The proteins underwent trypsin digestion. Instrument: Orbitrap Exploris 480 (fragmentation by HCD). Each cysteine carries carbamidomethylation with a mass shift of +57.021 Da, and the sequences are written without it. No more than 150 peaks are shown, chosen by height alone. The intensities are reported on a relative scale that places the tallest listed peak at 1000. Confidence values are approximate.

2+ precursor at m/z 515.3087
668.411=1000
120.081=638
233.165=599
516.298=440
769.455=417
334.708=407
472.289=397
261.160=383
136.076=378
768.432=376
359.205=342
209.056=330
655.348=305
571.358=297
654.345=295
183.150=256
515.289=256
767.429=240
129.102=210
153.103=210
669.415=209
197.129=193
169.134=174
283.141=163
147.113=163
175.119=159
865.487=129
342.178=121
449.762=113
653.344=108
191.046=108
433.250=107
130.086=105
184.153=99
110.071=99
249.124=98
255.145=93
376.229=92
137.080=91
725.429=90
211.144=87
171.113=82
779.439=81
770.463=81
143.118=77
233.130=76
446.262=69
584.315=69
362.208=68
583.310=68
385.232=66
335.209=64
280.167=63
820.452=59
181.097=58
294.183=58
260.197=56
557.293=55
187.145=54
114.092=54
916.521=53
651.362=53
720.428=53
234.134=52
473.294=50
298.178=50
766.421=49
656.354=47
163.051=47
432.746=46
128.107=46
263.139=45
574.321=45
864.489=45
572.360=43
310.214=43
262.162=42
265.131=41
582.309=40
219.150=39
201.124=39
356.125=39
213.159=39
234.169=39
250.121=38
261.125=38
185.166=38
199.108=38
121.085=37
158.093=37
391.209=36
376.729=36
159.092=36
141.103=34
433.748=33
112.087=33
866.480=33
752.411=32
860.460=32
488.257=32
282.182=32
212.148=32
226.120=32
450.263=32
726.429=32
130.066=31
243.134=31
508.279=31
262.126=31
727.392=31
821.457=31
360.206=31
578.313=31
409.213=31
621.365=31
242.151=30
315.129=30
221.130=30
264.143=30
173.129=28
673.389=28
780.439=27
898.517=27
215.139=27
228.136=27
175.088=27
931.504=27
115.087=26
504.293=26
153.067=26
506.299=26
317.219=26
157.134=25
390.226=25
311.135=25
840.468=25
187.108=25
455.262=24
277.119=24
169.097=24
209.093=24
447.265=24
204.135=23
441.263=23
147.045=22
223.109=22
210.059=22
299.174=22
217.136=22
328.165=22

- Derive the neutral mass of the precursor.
  The m/z less the proton mass (1.00728), all multiplied by 2, is 1028.603 Da.

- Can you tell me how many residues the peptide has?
  It contains 9 residues.

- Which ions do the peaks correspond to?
  - y1 +R, 175.119
- y3 +PS, 359.205
- y4 +L, 472.289
- y5 +V, 571.358
- y6 +P, 668.411
- y6^2, 334.708
- y7 +T, 769.455
- y7^2, 385.232
- y8 +F, 916.521
- b2 +LF, 261.160
- b3 +T, 362.208
- y1-17, 158.093
- y3-17, 342.178
- y4-17, 455.262
- y4-17^2, 228.136
- y7-18^2, 376.229
- y8-18, 898.517
- y8-18^2, 449.762
- a2, 233.165
- parent-18^2, 506.299
- internal PV-28, 169.134
- internal TP-28, 171.113
- internal TP-18, 181.097
- internal LP-28, 183.150
- internal VL-28, 185.166
- internal PV, 197.129
- internal TP, 199.108
- internal LP, 211.144
- internal VL, 213.159
- internal FT-28, 221.130
- internal FT, 249.124
- internal TPV-18, 280.167
- internal TPV, 298.178
- internal PVL, 310.214
- immonium R-17, 112.087
- immonium F, 120.081
- immonium F iso1, 121.085
- internal LP iso1, 212.148
- a2 iso1, 234.169
- b2 iso1, 262.162
- y6^2 iso1, 335.209
- y3 iso1, 360.206
- y7-18^2 iso1, 376.729
- y8-18^2 iso1, 450.263
- y4 iso1, 473.294
- y5 iso1, 572.360
- y6 iso1, 669.415
- y7 iso1, 770.463

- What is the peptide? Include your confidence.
  * LFTPVLPSR | 0.99

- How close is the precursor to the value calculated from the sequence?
  The theoretical m/z is 515.3082, which gives an error of +1.0 ppm.